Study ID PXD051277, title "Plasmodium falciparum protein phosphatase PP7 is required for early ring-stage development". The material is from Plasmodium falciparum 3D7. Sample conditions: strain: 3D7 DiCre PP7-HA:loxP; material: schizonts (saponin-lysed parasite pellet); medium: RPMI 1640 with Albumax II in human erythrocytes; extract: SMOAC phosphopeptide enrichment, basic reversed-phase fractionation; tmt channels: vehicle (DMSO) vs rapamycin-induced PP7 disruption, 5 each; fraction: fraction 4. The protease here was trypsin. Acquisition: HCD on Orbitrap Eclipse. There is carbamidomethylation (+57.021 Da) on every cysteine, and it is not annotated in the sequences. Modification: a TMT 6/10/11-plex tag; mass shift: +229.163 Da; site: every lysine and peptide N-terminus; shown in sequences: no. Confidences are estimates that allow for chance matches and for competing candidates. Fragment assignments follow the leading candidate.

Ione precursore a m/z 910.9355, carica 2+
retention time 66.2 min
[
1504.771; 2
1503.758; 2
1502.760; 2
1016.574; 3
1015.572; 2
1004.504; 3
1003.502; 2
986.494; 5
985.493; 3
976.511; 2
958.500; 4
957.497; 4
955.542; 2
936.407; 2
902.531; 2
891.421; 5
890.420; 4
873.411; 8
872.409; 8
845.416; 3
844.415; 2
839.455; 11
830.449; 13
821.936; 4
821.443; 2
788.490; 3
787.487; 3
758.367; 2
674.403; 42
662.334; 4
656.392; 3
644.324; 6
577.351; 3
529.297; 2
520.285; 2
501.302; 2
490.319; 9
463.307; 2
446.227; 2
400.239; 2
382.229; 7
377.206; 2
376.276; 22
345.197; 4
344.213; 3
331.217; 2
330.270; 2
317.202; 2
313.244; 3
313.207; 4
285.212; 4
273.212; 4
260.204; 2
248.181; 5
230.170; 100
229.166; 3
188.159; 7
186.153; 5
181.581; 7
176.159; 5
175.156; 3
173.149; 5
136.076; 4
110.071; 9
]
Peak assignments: y1 376.276; y2 490.319; y3 577.351; y4 674.403; y5 787.487; y7 1015.572; b1 377.206; y4-H2O 656.392; b2-H3PO4 446.227; b6-H3PO4 936.407; whole tag 230.170; y5 isotope 788.490
Matches:
1) M[Oxidation]S[Phospho]FDNNIPSNK (confidence 99%)
Chemical formula: C69[13C]8H124N17[15N]2O27PS | Precursor error: -0.9 ppm | Intensity explained: 48% | Bonds covered: 7 of 10 | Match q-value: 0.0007 | From protein: Uncharacterized protein (PF3D7_0813000, A0A5K1K7Z9) | Organism: Plasmodium falciparum | Observed mass: 1819.856 Da